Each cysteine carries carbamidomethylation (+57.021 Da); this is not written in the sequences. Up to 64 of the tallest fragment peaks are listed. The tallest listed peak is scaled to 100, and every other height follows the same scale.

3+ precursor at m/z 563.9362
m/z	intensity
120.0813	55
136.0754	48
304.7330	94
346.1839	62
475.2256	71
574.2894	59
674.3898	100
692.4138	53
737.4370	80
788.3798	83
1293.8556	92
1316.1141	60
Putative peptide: SDATADDLIDVVEGNR
Match probability: 90%
Other contenders: -
PTMs: none; Calculated mass: 1688.7853 Da; Share of listed intensity explained: 32%; Cleavages seen: 4 of 15; From protein: Developmentally-regulated GTP-binding protein 1 (DRG1, Q9Y295); Species: Homo sapiens; Measured neutral mass: 1688.787 Da
Fragment matches:
120.0813	55	?
136.0754	48	?
304.7330	94	?
346.1839	62	y3
475.2256	71	y4
574.2894	59	y5
674.3898	100	?
692.4138	53	?
737.4370	80	?
788.3798	83	y7
1293.8556	92	?
1316.1141	60	?

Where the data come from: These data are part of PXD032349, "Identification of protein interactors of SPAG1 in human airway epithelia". Sample organism: Homo sapiens. Digestion: trypsin. Precursors were fragmented using HCD; instrument: Q Exactive HF.